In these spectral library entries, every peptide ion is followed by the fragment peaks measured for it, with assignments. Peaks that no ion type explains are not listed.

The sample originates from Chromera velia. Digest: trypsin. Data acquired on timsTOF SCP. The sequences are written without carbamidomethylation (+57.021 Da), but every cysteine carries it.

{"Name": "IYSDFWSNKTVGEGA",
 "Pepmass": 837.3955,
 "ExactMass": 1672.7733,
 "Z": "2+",
 "masses": [244.091, 249.160, 277.154, 315.127, 333.138, 364.184, 432.208, 479.213, 533.255, 536.211, 598.290, 626.282, 764.366, 764.866, 775.393, 828.391, 862.427, 1048.502],
 "heights": [132, 975, 470, 404, 1000, 462, 554, 636, 249, 129, 566, 575, 248, 345, 186, 478, 508, 148],
 "ion": ["int(GEG)", "a2+", "b2+", "y4-H2O+", "y4+", "b3+", "y5+", "b4+", "y6+", "int(SDFW)", "y11++", "b5+", "b13++", "b13++ iso1", "y8+", "precursor-H2O++", "y9+", "y10+"]}
Estimated confidence: confident, 99%